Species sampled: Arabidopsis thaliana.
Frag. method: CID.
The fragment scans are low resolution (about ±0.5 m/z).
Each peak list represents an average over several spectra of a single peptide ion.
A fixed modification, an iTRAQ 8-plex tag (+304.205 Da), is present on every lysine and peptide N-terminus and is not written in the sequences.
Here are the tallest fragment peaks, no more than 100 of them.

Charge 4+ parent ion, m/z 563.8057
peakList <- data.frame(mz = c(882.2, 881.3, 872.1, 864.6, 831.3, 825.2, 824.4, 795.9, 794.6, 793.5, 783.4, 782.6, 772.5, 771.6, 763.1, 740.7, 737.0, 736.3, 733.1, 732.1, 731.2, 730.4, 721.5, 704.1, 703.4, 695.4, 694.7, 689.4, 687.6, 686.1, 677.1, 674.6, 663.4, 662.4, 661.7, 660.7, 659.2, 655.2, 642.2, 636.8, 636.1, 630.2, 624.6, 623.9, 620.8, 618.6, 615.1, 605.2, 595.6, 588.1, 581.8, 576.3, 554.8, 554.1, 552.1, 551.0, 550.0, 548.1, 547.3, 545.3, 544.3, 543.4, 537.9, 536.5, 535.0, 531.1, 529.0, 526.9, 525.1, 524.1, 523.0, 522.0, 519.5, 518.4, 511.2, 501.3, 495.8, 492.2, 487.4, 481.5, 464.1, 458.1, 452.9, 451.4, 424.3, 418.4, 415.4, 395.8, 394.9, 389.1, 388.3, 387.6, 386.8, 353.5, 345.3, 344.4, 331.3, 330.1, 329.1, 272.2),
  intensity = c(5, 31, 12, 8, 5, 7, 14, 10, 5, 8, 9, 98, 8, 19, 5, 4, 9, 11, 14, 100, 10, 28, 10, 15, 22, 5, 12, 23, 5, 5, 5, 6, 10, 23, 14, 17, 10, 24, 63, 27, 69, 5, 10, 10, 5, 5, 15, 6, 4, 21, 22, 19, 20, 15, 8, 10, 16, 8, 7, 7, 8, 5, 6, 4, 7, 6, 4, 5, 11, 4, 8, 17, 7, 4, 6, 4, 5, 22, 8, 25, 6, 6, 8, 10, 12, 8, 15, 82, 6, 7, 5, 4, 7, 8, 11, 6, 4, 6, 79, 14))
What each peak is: 272.2 (y2); 329.1 (y3); 395.8 (b5^2); 492.2 (y4); 501.3 (b2-H2O); 576.3 (b3); 605.2 (y5); 623.9 (b10^2); 659.2 (b11^2); 662.4 (y6); 663.4 (y6+i); 689.4 (b4); 703.4 (y14^2); 730.4 (b13^2); 732.1 (y15^2); 782.6 (y16^2); 795.9 (b14^2); 824.4 (b15^2); 881.3 (b16^2)
Candidates, best first:
1. LTGITGGDQVAAAMGIYGPR - 99%
Modified residues: only the fixed ones | Formula: C91[13C]7H162N27[15N]O30S | Cleavages seen: 12 of 19 | Source protein: Sedoheptulose-1,7-bisphosphatase, chloroplastic (At3g55800, P46283) | Location: 203-222 | Order not shown by the fragments: L1-G3, G7-V10, P19-R20